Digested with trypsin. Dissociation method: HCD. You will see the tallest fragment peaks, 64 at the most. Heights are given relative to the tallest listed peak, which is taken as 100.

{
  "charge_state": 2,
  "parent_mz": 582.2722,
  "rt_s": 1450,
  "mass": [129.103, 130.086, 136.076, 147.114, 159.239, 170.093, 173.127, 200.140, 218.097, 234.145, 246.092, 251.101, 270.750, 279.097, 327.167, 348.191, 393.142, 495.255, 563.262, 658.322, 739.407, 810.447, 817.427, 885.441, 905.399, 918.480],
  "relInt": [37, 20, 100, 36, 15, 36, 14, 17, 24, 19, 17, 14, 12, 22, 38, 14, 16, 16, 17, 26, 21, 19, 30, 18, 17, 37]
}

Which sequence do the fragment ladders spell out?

The precursor, m/z 582.2722 with charge state 2+, has neutral mass 1162.530 Da.

Starting from water plus a proton (19.018), the y series reads from the C-terminus:
y1 147.114: +128.096 = K
y2 234.145: +87.031 = S
y3 348.191: +114.046 = N
y4 495.255: +147.064 = F
y5 658.322: +163.067 = Y
y7 885.441: +227.119 = a gap that could be A + R, or L/I + N, or Q + V
MH+ exceeds the last y ion by 278.10, corresponding to a gap that could be D + Y, or F + M

Starting from a proton (1.007), the b series reads from the N-terminus:
b2 279.097: +278.090 = a gap that could be D + Y, or F + M, or M + M(+15.99)
b3 393.142: +114.045 = N

Joining the ladders at b 393.142 and y 658.322: 113.08 = L/I

These singly charged ions give only part of the sequence: (278.090 Da)NLYFNSK. I and L are not distinguished.

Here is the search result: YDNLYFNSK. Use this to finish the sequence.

- YD: calculated 278.090, observed 278.090
Calculated mass 1162.529 Da; observed 1162.530 Da.

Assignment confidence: 99%
Peak identities:
136.076 immonium Y
129.103 y1-H2O
147.114 y1
658.322 y5
279.097 b2
130.086 y1-NH3
234.145 y2
885.441 y7
393.142 b3
495.255 y4
348.191 y3
251.101 a2